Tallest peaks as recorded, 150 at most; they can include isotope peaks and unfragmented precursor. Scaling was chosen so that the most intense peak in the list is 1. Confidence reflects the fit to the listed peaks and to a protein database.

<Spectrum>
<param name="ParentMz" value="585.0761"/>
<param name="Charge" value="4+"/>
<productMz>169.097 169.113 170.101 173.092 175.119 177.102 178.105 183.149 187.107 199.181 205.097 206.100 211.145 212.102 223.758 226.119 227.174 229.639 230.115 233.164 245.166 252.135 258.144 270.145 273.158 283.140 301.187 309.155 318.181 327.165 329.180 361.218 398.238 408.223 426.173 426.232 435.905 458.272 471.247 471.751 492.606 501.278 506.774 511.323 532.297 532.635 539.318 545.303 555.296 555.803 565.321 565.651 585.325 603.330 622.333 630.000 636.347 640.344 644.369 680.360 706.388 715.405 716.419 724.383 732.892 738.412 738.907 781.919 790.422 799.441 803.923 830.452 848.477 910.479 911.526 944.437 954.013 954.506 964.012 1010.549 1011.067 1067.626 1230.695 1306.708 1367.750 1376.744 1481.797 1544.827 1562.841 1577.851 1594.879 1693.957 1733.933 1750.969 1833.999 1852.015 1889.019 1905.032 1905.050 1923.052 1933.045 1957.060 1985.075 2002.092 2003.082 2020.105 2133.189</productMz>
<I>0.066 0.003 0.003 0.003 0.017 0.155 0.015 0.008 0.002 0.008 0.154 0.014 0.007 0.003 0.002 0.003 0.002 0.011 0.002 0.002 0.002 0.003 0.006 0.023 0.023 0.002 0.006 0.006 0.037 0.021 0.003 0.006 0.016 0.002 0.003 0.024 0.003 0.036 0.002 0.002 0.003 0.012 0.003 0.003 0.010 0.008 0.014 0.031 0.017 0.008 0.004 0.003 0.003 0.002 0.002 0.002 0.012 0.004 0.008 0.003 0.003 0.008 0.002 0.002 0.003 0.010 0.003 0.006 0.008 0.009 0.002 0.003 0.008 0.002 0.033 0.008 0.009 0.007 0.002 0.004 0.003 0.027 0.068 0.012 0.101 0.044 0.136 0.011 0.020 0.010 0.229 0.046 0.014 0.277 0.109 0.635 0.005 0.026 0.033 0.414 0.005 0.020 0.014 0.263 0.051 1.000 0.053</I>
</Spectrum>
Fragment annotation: 175.119 -> y1 | 361.218 -> y3 | 458.272 -> y4 | 229.639 -> y4 2+ | 545.303 -> y5 | 273.158 -> y5 2+ | 644.369 -> y6 | 715.405 -> y7 | 911.526 -> y9 | 1067.626 -> y10 | 1230.695 -> y11 | 1367.750 -> y12 | 1481.797 -> y13 | 1594.879 -> y14 | 532.297 -> y14 3+ | 1693.957 -> y15 | 1750.969 -> y16 | 1852.015 -> y17 | 1923.052 -> y18 | 2020.105 -> y19 | 1010.549 -> y19 2+ | 2133.189 -> y20 | 205.097 -> b2 | 318.181 -> b3 | 732.892 -> y13-NH3 2+ | 1577.851 -> y14-NH3 | 1733.933 -> y16-NH3 | 1833.999 -> y17-H2O | 1905.050 -> y18-H2O | 2002.092 -> y19-H2O | 177.102 -> a2 | 169.097 -> int. PA | 173.092 -> int. AT | 183.149 -> int. LP-CO | 187.107 -> int. VS | 211.145 -> int. LP | 212.102 -> int. ATG-H2O | 230.115 -> int. ATG | 252.135 -> int. PAT-H2O | 258.144 -> int. TGV | 270.145 -> int. PAT | 327.165 -> int. PATG | 329.180 -> int. ATGV | 426.232 -> int. PATGV | 539.318 -> int. PATGVL | 170.101 -> int. PA isotope | 178.105 -> a2 isotope | 206.100 -> b2 isotope | 532.635 -> y14 3+ isotope | 2003.082 -> y19-H2O isotope
Assignment: GFLPATGVLNHYRPVAVSPSVR (prob. 99%)
Precursor error: -0.0 ppm | Share of listed intensity explained: 92% | Backbone bonds with an ion: 18 of 21 | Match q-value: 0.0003 | Measured neutral mass: 2336.275 Da | Order not shown by the fragments: G1-F2, P14-V15, S20-V21

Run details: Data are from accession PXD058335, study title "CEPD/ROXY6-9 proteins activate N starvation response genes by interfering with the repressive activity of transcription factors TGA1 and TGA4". The sample derives from Arabidopsis thaliana. The sample: strain: Col-0; material: root; treatment: biotin 150 µM, 1 h; extract: streptavidin pull-down of biotinylated proteins. The proteins underwent trypsin digestion. The mass spectrometer used for acquisition was Q Exactive HF. Peaks come from MaxQuant's processed lists, in which most multiply charged fragments are given as 1+.